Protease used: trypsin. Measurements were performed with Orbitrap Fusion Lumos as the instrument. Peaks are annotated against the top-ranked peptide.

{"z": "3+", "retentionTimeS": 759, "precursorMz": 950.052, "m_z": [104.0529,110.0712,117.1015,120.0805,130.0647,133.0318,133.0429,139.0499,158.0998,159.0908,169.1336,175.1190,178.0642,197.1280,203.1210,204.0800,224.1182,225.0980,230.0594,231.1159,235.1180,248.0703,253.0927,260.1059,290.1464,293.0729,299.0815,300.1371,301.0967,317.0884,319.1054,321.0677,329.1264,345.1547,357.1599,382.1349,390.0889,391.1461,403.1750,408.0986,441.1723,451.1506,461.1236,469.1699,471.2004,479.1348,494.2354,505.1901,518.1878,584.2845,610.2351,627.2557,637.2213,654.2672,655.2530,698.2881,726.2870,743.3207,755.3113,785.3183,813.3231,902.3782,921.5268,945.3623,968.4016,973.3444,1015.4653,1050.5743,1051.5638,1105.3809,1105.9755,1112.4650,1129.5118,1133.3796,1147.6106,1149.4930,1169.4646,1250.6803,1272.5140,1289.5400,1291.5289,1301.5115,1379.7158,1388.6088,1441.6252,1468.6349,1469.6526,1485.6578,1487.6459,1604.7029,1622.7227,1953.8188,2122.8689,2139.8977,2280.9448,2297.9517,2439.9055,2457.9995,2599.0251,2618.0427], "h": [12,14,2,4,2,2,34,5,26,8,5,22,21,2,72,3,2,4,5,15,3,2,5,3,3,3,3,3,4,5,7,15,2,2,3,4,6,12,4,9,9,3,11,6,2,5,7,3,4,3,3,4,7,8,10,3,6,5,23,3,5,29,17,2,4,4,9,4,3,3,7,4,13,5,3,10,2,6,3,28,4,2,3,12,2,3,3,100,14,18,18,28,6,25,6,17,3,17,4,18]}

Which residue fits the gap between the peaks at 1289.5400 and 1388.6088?
Measured gap 99.0688 versus residue mass 99.0684: a match to valine (V).

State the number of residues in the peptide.
It contains 23 residues.

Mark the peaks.
175.1190: y1, 290.1464: y2, 494.2354: y4, 654.2672: y5, 755.3113: y6, 902.3782: y7, 1015.4653: y8, 1129.5118: y9, 1289.5400: y10, 1388.6088: y11, 1485.6578: y12, 1622.7227: y13, 1953.8188: y16, 2139.8977: y17, 1105.9755: y18 2+, 2297.9517: y19, 1149.4930: y19 2+, 2457.9995: y20, 2618.0427: y21, 231.1159: b2, 391.1461: b3, 1272.5140: y10-NH3, 1468.6349: y12-NH3, 1604.7029: y13-H2O, 968.4016: y16-H2O 2+, 2122.8689: y17-NH3, 2280.9448: y19-NH3, 203.1210: a2, 169.1336: internal PV-CO, 197.1280: internal PV, 225.0980: internal DH-CO, 230.0594: internal C(cam)S-H2O, 235.1180: internal HP, 248.0703: internal C(cam)S, 253.0927: internal DH, 260.1059: internal VC(cam), 293.0729: internal C(cam)C(cam)-CO, 301.0967: internal C(cam)SA-H2O, 319.1054: internal C(cam)SA, 321.0677: internal C(cam)C(cam), 345.1547: internal SAW, 357.1599: internal PVC(cam), 382.1349: internal EDH, 390.0889: internal C(cam)C(cam)S-H2O, 408.0986: internal C(cam)C(cam)S, 469.1699: internal SEDH, 471.2004: internal PVC(cam)N, 479.1348: internal C(cam)C(cam)SA, 518.1878: internal WSED, 584.2845: internal PVC(cam)NL, 104.0529: immonium M, 110.0712: immonium H, 120.0805: immonium F, 133.0429: immonium C(cam), 159.0908: immonium W

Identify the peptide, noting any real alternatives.
MVC(cam)C(cam)SAWSEDHPVC(cam)NLFTC(cam)GFDR
Estimated confidence: 0.99